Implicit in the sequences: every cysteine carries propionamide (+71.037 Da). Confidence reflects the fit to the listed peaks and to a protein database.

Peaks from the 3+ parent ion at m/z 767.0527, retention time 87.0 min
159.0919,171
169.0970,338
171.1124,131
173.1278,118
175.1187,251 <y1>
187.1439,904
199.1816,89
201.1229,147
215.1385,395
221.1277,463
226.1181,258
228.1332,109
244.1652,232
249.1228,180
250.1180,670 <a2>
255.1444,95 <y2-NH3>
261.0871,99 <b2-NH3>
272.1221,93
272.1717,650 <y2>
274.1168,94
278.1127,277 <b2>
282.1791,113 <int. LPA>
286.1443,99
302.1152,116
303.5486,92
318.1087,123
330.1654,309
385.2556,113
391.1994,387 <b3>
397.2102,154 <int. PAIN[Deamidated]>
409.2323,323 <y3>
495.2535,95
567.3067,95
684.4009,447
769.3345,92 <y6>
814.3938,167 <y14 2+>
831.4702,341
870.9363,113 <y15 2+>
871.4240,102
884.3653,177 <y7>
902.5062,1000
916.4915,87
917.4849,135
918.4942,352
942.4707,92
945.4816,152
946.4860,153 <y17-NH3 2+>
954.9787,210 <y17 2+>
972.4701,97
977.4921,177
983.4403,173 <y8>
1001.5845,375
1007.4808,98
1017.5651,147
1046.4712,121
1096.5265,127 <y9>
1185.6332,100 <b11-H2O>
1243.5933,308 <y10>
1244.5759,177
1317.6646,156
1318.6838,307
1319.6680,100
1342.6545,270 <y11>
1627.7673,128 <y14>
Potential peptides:
* NYLPAIN[Deamidated]GIVFLVDCADHPR (95%)
Modified residues: deamidation on N7
Theoretical neutral mass: 2298.1467 Da
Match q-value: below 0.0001
Protein match: Small COPII coat GTPase SAR1A (SAR1A, Q3T0D7)
Protein positions: 88-107
Protein's organism: Bos taurus
Observed mass: 2298.136 Da
Residues the ladder does not order: N1-Y2, P4-A5, N7-I9, C15-D17

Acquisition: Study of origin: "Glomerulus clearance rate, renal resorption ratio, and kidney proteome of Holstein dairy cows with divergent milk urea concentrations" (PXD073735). The origin of the sample is Bos taurus. Peptides were produced with trypsin as the protease. Instrument of acquisition: Q Exactive HF.